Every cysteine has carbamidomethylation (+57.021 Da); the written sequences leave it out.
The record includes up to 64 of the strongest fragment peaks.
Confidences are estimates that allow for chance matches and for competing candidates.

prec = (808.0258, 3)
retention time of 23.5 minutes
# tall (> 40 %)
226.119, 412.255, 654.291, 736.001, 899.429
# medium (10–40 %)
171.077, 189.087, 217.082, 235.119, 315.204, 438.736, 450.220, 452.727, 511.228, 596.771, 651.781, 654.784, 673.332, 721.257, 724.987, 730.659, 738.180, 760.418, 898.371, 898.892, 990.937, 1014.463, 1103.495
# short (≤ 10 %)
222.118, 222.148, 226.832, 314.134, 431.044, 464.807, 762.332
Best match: TDPQGKPHCVCQDPETCPPAK
Match probability: 99%
Modified residues: only the fixed ones
Monoisotopic mass: 2421.0512 Da
Mass error: +1.8 ppm
Bonds covered: 11 of 20
Protein: SPARC-like protein 1 (Sparcl1, P70663)
Location: 432-452
Taxon: Mus musculus
Neutral mass: 2421.056 Da
Ion assignments:
- a2, 189.087
- b2, 217.082
- internal PQ, 226.119
- internal PH, 235.119
- b3, 314.134
- y3, 315.204
- y4, 412.255
- y8 2+, 450.220
- b9 2+, 511.228
- y11 2+, 651.781
- y6, 673.332
- y19 3+, 736.001
- b13 2+, 762.332
- y15 2+, 898.371
- y8, 899.429
- y17 2+, 990.937
- y9, 1014.463
- y19 2+, 1103.495

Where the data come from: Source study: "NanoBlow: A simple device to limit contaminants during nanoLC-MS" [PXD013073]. The specimen is from Mus musculus. The study tests a simple gas-curtain device (NanoBlow) that keeps contaminant ions out of the mass spectrometer inlet during nanoLC-MS. A mouse brain tryptic digest was injected repeatedly at two peptide loads to follow contaminant build-up and peptide identifications over many injections. Recorded for this sample: material: brain tryptic digest; dose: 100 ng peptide injected. Proteins were proteolysed with trypsin. Fragmentation was carried out by HCD, with Q Exactive as the instrument.